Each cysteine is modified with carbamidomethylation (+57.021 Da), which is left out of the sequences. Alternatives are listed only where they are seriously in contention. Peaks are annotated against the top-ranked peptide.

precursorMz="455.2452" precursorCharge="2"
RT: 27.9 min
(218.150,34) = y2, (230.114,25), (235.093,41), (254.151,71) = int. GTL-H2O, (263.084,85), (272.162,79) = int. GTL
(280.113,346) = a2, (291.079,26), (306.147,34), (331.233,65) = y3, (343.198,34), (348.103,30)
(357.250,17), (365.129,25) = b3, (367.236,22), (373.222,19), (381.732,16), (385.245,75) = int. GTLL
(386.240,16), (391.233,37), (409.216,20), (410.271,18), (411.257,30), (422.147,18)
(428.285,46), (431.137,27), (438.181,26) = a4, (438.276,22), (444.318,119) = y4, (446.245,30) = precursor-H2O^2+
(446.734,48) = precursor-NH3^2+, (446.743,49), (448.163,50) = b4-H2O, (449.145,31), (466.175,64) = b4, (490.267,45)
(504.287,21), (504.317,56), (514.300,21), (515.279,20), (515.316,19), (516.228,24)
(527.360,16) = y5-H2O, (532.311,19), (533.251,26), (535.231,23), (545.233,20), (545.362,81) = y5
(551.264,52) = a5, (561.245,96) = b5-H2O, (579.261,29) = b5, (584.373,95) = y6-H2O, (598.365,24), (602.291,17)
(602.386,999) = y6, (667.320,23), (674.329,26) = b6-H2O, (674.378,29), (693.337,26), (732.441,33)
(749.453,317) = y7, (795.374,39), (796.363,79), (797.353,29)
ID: CFGTLLAK (confidence 0.99)
Mods: only the fixed ones; Formula: C41H68N10O11S; Monoisotopic mass: 908.4790 Da; Mass error: -3.4 ppm; Explained intensity: 69%; Cleavages seen: 6 of 7; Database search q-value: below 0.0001; Residues the ladder does not order: A7-K8

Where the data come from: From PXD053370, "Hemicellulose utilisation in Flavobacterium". The analysed material came from Flavobacterium sp. F52. Sample conditions: material: whole cells; medium: minimal A medium with glucose. Enzyme used for proteolysis: trypsin. Instrument used: Orbitrap Fusion.